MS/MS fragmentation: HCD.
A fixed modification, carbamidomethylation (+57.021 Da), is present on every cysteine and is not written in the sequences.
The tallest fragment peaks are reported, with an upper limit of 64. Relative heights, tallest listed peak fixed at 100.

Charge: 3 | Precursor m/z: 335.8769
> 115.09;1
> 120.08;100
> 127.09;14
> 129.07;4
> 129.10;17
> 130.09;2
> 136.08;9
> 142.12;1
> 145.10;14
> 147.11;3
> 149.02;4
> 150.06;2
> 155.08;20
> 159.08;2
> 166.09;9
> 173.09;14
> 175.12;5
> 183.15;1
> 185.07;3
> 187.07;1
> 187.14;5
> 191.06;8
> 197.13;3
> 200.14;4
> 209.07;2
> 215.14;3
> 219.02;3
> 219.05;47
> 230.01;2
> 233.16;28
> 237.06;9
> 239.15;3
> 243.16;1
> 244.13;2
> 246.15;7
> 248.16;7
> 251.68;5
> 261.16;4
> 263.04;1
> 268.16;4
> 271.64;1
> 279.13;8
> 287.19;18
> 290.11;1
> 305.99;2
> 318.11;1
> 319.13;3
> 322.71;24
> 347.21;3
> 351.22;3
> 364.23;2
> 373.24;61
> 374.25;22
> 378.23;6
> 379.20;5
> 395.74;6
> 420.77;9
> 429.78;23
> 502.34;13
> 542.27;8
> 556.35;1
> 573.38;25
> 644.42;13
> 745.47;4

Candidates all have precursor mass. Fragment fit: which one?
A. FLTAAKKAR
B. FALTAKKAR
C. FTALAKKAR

Choice A (FLTAAKKAR).

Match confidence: firm
What each peak is: 175.12 is y1, 246.15 is y2, 374.25 is y3, 502.34 is y4, 251.68 is y4(2+), 573.38 is y5, 287.19 is y5(2+), 644.42 is y6, 322.71 is y6(2+), 745.47 is y7, 373.24 is y7(2+), 429.78 is y8(2+), 261.16 is b2, 243.16 is y4-NH3(2+), 556.35 is y5-NH3, 364.23 is y7-H2O(2+), 420.77 is y8-H2O(2+), 233.16 is a2, 145.10 is int TA-CO, 155.08 is int TA-H2O, 173.09 is int TA, 187.14 is int LT-CO, 197.13 is int LT-H2O, 200.14 is int AK, 215.14 is int LT, 244.13 is int TAA, 120.08 is immonium F